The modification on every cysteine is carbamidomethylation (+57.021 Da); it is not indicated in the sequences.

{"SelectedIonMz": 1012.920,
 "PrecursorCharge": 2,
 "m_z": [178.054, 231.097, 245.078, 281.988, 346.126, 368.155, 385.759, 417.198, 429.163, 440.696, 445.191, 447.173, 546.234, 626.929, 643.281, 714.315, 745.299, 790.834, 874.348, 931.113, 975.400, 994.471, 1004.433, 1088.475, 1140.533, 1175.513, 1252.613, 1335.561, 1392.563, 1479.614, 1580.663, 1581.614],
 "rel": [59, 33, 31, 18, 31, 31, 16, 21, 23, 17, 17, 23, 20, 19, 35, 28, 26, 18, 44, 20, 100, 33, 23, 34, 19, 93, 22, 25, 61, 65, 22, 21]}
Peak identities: 231.097 = y2+, 245.078 = DE internal, 346.126 = TDE internal, 368.155 = y3+, 417.198 = a4+, 445.191 = b4+, 447.173 = TDET internal, 546.234 = b5+, 643.281 = y5+, 714.315 = y6+, 790.834 = y14++, 874.348 = y7+, 975.400 = y8+, 1088.475 = y9+, 1175.513 = y10+, 1335.561 = y11+, 1392.563 = y12+, 1479.614 = y13+, 1580.663 = y14+
Top candidate: VTDETSGCSLTCAQFHPD (prob. 99%)
PTMs: only the fixed ones | Calculated mass: 2023.8252 Da | Source protein: Pre-mRNA-processing factor 19 (PRPF19, Q9UMS4) | Protein positions: 344-361 | Precursor neutral mass: 2023.825 Da | Specificity: one end was not made by the enzyme

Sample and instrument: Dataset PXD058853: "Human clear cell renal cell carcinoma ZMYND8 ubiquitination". Species: Homo sapiens. Sample details: strain: HEK293T; material: cell lysate immunoprecipitate; genotype: overexpression of tagged ZMYND8, ubiquitin and SPOP. Enzymatic digestion was performed using trypsin. Instrument of acquisition: LTQ Orbitrap Elite. Charge deconvolution was applied to those fragments whose charge was readable.